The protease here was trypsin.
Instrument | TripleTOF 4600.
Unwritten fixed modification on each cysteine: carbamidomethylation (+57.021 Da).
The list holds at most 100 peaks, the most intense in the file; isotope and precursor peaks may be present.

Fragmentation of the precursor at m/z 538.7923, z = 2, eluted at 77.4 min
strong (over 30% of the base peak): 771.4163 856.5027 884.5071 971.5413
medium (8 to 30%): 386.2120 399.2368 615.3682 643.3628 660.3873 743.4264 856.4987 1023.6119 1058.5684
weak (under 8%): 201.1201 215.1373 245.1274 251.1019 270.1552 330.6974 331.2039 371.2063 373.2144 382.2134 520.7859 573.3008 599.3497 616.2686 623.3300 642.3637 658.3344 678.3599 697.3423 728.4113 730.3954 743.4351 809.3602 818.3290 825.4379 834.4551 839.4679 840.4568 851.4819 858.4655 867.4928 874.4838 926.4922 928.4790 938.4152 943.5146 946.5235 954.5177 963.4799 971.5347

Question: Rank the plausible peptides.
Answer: LERPFQLSS, probability 99%

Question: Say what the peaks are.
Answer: a2 at 215.14, internal PF at 245.13, b3-NH3 at 382.21, b6++ at 386.21, b3 at 399.24, a5 at 615.37, b5 at 643.36, y6 at 678.36, a6 at 743.43, b6 at 771.42, y7 at 834.46, a7 at 856.50, b7-NH3 at 867.49, b7 at 884.51, b8-NH3 at 954.52, y8 at 963.48, b8 at 971.53

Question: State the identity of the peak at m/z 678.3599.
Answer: m/z 678.3599 = y6; the last 6 residues (PFQLSS), charge 1+.